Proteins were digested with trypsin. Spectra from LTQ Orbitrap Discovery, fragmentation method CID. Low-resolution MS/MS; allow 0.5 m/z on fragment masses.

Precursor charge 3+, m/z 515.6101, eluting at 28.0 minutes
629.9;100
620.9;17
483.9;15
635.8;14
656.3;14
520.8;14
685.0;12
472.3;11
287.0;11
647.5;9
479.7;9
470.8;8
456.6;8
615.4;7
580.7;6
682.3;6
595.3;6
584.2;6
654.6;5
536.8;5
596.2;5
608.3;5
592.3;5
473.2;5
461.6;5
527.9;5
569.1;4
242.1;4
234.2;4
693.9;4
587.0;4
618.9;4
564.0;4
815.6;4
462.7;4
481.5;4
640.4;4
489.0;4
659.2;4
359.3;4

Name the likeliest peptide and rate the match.
[+57.0215]-TQWEKPQVKESK
Conf.: high

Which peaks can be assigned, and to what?
y2 = 234.2 | b2 = 287.0 | y8(2+) = 472.3 | y9(2+) = 536.8 | b4-H2O = 584.2 | y10-H2O(2+) = 620.9 | y10(2+) = 629.9 | b10-H2O(2+) = 647.5 | b10(2+) = 656.3 | y11-H2O(2+) = 685.0 | y11(2+) = 693.9 | y7 = 815.6

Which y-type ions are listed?
y2, y7, y8, y9, y10 and y11.

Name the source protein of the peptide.
Ryanodine receptor 2 (Ryr2, E9Q401), residues 4157 to 4168; the same sequence is also encoded elsewhere (other genes: 1).

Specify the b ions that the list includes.
b2 and b10.